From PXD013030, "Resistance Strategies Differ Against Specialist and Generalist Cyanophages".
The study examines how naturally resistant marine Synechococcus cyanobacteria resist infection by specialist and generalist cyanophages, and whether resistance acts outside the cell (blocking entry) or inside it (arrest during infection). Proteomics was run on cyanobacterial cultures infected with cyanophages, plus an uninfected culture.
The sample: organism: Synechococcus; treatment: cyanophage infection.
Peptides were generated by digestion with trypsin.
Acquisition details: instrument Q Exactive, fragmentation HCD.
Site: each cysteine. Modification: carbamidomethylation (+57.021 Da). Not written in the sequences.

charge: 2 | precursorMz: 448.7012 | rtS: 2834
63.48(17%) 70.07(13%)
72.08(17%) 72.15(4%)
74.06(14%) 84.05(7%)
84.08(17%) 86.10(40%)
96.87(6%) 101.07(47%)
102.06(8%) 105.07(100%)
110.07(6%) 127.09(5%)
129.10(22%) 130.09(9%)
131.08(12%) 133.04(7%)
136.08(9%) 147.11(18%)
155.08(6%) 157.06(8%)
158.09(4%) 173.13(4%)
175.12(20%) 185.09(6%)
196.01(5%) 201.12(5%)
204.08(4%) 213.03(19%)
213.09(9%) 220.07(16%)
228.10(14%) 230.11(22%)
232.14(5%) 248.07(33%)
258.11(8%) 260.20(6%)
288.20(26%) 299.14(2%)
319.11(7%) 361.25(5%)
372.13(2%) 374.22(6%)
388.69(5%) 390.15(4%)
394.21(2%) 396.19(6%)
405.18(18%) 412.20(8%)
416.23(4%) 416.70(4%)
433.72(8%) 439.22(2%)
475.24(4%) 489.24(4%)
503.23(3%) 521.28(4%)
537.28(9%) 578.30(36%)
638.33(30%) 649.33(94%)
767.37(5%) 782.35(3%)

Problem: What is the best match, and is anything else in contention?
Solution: SCAGCTIK (prob. 99%)

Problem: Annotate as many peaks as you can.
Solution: 649.33 [y(6)], 86.10 [L/I immonium], 578.30 [y(5)], 248.07 [b(2)], 129.10 [y(1)-H2O], 405.18 [y(7)++], 147.11 [y(1)], 84.08 [K-NH3 immonium], 220.07 [a(2)], 74.06 [T immonium], 130.09 [y(1)-NH3], 319.11 [b(3)], 133.04 [C(cam) immonium], 260.20 [y(2)], 396.19 [y(7)-H2O++], 361.25 [y(3)], 521.28 [y(4)], 390.15 [AGCT internal]

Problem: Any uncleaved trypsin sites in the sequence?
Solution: Count: 0.

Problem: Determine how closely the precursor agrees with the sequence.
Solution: The error is -1.5 ppm, given a calculated m/z of 448.7019.

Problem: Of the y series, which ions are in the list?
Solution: y1, y2, y3, y4, y5, y6 and y7.

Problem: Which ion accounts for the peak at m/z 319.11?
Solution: The ion b(3) accounts for m/z 319.11: the first 3 residues (SCA), charge 1+.